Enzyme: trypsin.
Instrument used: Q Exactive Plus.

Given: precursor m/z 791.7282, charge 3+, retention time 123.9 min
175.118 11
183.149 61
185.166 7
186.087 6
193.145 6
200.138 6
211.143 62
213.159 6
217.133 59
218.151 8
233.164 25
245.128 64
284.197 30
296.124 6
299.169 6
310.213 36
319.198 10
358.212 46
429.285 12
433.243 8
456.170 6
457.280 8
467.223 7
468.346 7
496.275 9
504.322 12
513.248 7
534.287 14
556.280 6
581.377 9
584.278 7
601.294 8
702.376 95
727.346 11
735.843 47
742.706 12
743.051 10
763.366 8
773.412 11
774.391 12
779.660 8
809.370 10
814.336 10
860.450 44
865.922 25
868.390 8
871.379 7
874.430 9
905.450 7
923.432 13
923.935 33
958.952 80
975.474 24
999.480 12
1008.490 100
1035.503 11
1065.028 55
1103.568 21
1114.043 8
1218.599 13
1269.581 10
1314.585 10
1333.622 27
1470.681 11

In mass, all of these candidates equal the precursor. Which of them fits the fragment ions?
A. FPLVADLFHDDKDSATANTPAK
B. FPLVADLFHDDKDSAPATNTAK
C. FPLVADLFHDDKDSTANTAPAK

Final answer: B, FPLVADLFHDDKDSAPATNTAK.

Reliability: 99%
Labelled peaks: 183.15: PL-CO internal, 185.17: LV-CO internal, 200.14: y2-H2O, 211.14: PL internal, 213.16: LV internal, 217.13: a2, 218.15: y2, 245.13: b2, 284.20: LVA internal, 310.21: PLV internal, 319.20: y3, 358.21: b3, 429.29: a4, 433.24: y4, 457.28: b4, 496.28: PLVAD internal, 513.25: DLFH internal, 534.29: y5, 601.29: y12-NH3++, 702.38: y7, 735.84: y14++, 742.71: y21+++, 773.41: y8, 809.37: y15++, 860.45: y9, 865.92: y16++, 923.43: y17++, 958.95: y18++, 975.47: y10, 999.48: y19-H2O++, 1008.49: y19++, 1065.03: y20++, 1103.57: y11, 1114.04: b21++, 1218.60: y12, 1333.62: y13, 1470.68: y14